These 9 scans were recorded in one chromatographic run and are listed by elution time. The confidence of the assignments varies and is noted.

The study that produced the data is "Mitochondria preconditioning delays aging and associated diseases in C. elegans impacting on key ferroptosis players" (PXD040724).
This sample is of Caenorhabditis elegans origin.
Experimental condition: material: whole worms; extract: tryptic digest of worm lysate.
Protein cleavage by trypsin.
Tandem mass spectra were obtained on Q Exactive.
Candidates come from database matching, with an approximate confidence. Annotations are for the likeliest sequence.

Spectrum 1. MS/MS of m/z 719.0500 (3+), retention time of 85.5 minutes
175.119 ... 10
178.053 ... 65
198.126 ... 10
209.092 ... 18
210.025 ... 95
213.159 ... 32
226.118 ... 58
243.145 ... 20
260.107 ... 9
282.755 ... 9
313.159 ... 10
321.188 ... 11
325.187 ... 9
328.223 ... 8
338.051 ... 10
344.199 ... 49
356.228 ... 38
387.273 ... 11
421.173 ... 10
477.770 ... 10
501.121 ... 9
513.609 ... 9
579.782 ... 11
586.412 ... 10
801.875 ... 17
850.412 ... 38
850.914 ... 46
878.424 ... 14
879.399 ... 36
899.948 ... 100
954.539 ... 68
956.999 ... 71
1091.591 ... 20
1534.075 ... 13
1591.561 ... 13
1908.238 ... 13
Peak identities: 175.119 is y1 +R, 387.273 is y3 +VI, 954.539 is y8, 477.770 is y8^2, 1091.591 is y9 +H, 850.412 is y14^2, 899.948 is y15^2 +V, 243.145 is b2 +NK, 356.228 is b3 +I, 226.118 is b2-NH3, 850.914 is y14^2 iso1
ID: NKIVVDSFC(cam)HPQNLDVIR via the M+1 peak
Match confidence: 90%
Lower-ranked matches: none
Calculated monoisotopic mass: 2153.1052 Da
Matched intensity: 43%
Organism: Caenorhabditis elegans
Residues whose order the peaks leave open: N1-K2, V5-C9, P11-D15, V16-I17

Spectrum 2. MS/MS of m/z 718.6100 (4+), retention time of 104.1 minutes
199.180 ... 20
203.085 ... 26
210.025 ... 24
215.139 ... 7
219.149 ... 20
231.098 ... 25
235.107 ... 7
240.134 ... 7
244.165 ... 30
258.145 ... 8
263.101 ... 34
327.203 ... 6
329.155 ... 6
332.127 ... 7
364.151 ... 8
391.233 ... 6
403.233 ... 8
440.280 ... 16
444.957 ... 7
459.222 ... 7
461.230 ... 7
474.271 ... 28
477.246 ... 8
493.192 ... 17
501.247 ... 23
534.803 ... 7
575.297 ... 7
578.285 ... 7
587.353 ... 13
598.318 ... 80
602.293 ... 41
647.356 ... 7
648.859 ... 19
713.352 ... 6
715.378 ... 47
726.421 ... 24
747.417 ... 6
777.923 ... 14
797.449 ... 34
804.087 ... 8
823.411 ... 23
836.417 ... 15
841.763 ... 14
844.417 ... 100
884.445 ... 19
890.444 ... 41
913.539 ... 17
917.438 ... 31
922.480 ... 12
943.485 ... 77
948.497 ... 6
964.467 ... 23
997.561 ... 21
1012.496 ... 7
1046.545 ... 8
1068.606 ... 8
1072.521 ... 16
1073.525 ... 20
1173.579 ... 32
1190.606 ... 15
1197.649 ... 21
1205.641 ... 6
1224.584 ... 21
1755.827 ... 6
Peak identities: 598.318 is y5, 726.421 is y6 +K, 797.449 is y7 +A, 997.561 is y9 +SL, 1068.606 is y10 +A, 534.803 is y10^2, 1197.649 is y11 +E, 648.859 is y12^2 +V, 890.444 is y24^3, 203.085 is b2 +AM, 332.127 is b3 +E, 1073.525 is b20^2, 823.411 is b23^3 +KPP, 258.145 is y2-H2O
ID: AMEEWN(deam)GKELEGTVVEASLAKPPQEK
Match confidence: 50%
Lower-ranked matches: AMEEWNGKELEGTVVEASLAKPPQEK via the M+1 peak (prob. 40%)
The 1 Da shift has two readings: isotope or deamidation.
Organism: Caenorhabditis elegans

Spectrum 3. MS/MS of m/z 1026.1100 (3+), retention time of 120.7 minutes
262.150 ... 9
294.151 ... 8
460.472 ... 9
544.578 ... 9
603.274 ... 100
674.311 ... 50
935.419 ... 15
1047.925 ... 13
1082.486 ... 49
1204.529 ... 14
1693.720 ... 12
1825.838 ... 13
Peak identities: 262.150 is y2 +SR, 603.274 is y5 +PDE, 674.311 is y6 +A, 935.419 is y8 +NF, 1082.486 is y9 +F, 1204.529 is b10
ID: M(ox)QVLHEYTGEQTDDSGWFNFAPDESR via the M+1 peak
Match confidence: 60%
Lower-ranked matches: none

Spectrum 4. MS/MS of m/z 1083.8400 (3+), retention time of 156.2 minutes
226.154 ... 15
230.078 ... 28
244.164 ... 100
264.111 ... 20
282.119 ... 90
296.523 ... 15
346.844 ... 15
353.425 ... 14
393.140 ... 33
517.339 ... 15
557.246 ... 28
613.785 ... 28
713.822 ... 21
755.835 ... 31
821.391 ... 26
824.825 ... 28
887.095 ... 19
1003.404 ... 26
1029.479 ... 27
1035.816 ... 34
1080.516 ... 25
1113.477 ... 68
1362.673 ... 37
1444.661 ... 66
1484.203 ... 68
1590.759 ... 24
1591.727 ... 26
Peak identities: 244.164 is y2 +PK, 821.391 is y7, 1590.759 is y13, 1484.203 is y27^2, 282.119 is b3 +SGH, 1113.477 is b12, 557.246 is b12^2, 613.785 is b13^2 +I, 226.154 is y2-H2O, 264.111 is b3-H2O, 713.822 is b15-H2O^2
ID: SGHPTSSTSAAEIMSTLFFSEMKYDVAEPK via the M+1 peak
Match confidence: 60%
Lower-ranked matches: none

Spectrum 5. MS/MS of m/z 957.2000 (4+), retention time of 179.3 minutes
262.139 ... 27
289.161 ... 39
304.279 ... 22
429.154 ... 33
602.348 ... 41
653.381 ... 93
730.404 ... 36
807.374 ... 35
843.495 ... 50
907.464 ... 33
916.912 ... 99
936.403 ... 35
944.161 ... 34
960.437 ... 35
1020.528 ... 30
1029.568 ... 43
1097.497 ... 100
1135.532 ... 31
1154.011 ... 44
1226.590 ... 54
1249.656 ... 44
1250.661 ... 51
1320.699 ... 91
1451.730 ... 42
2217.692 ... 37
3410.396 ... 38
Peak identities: 262.139 is y2 +DK, 602.348 is y5 +NLI, 730.404 is y6 +Q, 843.495 is y7 +L, 1029.568 is y8 +W, 1249.656 is y10 +GY, 1320.699 is y11 +A, 1451.730 is y12 +M, 916.912 is b16^2, 429.154 is internal PC(cam)GN, 1250.661 is y10 iso1
ID: ILEFAEVHQNAC(cam)AEYGPC(cam)GNLMAGYWLQNLIDK via the M+1 peak
Match confidence: 45%
Lower-ranked matches: ILEFAEVHQN(deam)AC(cam)AEYGPC(cam)GNLMAGYWLQNLIDK (prob. 20%); ILEFAEVHQNAC(cam)AEYGPC(cam)GN(deam)LMAGYWLQNLIDK (prob. 20%)
The 1 Da shift has two readings: isotope or deamidation.
Organism: Caenorhabditis elegans

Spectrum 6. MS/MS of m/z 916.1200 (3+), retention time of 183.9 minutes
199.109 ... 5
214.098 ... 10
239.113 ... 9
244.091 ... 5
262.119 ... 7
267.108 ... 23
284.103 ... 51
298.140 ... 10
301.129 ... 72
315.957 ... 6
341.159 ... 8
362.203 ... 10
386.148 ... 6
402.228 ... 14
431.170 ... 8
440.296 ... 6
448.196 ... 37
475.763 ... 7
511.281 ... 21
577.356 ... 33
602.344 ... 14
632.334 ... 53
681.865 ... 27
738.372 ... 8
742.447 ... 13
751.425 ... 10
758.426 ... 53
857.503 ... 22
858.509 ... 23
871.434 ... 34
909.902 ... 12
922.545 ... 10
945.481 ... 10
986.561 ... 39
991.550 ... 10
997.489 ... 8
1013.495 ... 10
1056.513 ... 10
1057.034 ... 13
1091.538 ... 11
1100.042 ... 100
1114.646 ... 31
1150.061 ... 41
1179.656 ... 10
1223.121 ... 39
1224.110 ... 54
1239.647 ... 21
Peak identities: 602.344 is y5, 758.426 is y7 +GV, 857.503 is y8 +V, 986.561 is y9 +E, 1114.646 is y10 +K, 1056.513 is y18^2, 1100.042 is y19^2 +S, 1223.121 is y21^2 +FV, 301.129 is b2 +WN, 448.196 is b3 +F, 751.425 is y13-H2O^2, 1091.538 is y19-NH3^2, 284.103 is b2-NH3, 431.170 is b3-NH3, 244.091 is internal EN, 262.119 is internal NF, 858.509 is y8 iso1
ID: WNFVSSENFDEYLKEVGVGWAIR via the M+1 peak
Match confidence: 90%
Lower-ranked matches: none
Calculated monoisotopic mass: 2744.3235 Da
Matched intensity: 52%
Organism: Caenorhabditis elegans
Residues whose order the peaks leave open: W1-N2, S6-L13, G17-V18, G19-R23

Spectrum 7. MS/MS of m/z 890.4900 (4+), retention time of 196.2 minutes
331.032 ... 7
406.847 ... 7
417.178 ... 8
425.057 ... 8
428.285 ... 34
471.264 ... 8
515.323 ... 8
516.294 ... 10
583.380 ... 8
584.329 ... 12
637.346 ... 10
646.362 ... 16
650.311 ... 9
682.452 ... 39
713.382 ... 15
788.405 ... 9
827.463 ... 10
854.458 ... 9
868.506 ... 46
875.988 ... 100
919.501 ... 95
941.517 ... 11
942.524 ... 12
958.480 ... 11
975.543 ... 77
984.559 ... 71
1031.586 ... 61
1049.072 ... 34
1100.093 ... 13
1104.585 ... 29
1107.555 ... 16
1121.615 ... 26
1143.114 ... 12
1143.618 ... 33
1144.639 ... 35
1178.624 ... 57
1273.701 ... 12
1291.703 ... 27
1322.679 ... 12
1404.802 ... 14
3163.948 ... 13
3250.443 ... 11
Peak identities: 428.285 is y4, 515.323 is y5 +S, 646.362 is y6 +M, 984.559 is y9 +PQI, 1121.615 is y10 +H, 1178.624 is y11 +G, 1291.703 is y12 +I, 1404.802 is y13 +L, 975.543 is y18^2, 1049.072 is y19^2 +F, 1143.114 is y21^2 +ST, 583.380 is b5, 682.452 is b6 +V, 868.506 is b8 +GE, 1031.586 is b9 +Y, 516.294 is b9^2, 1144.639 is b10 +L, 1273.701 is b11 +E, 637.346 is b11^2, 1104.585 is y10-NH3, 1143.618 is y21^2 iso1
ID: LLDKLVGEYLESTFISPTFLIGHPQIMSPLAK via the M+1 peak
Match confidence: 99%
Lower-ranked matches: none
Calculated monoisotopic mass: 3556.9255 Da
Matched intensity: 63%
Organism: Caenorhabditis elegans
Residues whose order the peaks leave open: L1-L5, G7-E8, S12-T13, I15-F19, P24-I26, P29-K32

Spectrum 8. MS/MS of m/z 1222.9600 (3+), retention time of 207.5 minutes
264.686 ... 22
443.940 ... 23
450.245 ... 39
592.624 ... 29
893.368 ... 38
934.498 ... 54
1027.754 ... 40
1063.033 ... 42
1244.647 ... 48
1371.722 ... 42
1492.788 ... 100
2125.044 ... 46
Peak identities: 450.245 is y4, 934.498 is y8, 2125.044 is y19, 1063.033 is y19^2, 1371.722 is b13
ID: ILLPPSAC(cam)GTITFVAPSGQYTVEDTLLELEFAGR via the M+1 peak
Match confidence: 60%
Lower-ranked matches: none

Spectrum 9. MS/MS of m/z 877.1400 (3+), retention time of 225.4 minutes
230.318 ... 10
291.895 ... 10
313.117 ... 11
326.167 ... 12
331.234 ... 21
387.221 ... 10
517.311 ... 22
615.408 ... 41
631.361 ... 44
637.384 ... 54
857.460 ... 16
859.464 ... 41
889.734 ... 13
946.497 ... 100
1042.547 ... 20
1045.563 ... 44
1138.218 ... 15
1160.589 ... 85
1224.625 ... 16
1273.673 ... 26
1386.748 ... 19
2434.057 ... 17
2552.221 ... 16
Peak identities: 331.234 is y3 +ALK, 517.311 is y4 +W, 631.361 is y5 +N, 859.464 is y7 +DL, 946.497 is y8 +S, 1045.563 is y9 +V, 1160.589 is y10 +D, 1273.673 is y11 +L, 1386.748 is y12 +L, 387.221 is b4, 857.460 is b8, 1042.547 is b10 +AN
ID: VSSLVEEIANLSLLDVSDLNWALK via the M+1 peak
Match confidence: 95%
Lower-ranked matches: none
Calculated monoisotopic mass: 2627.4058 Da
Matched intensity: 68%
Organism: Caenorhabditis elegans
Residues whose order the peaks leave open: V1-L4, V5-I8, A9-N10, L11-S12, D18-L19, A22-K24